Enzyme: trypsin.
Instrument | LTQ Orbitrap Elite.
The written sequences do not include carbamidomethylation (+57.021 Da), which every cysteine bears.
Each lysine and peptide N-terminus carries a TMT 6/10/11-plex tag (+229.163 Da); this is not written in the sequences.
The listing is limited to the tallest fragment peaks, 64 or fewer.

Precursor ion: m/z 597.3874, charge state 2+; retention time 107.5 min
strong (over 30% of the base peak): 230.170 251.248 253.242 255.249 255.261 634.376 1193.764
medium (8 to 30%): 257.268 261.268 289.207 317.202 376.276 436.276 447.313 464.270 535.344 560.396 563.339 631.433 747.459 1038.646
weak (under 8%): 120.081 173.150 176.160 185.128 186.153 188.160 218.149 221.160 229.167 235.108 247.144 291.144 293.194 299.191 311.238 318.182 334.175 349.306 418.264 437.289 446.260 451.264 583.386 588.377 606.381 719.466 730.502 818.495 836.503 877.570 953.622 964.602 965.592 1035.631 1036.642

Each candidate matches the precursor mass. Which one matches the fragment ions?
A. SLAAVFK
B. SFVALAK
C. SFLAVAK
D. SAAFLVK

SFVALAK (B). Matched fragment ions of the b and y series: 4 for A, 12 for B, 8 for C and 4 for D.

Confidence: 0.99
Labelled peaks: 376.276 [y1]; 447.313 [y2]; 560.396 [y3]; 631.433 [y4]; 730.502 [y5]; 877.570 [y6]; 317.202 [b1]; 464.270 [b2]; 563.339 [b3]; 634.376 [b4]; 747.459 [b5]; 818.495 [b6]; 446.260 [b2-H2O]; 289.207 [a1]; 436.276 [a2]; 535.344 [a3]; 606.381 [a4]; 719.466 [a5]; 588.377 [precursor-H2O^2]; 1193.764 [precursor]; 318.182 [int FVA]; 120.081 [immonium F]; 230.170 [cleaved tag]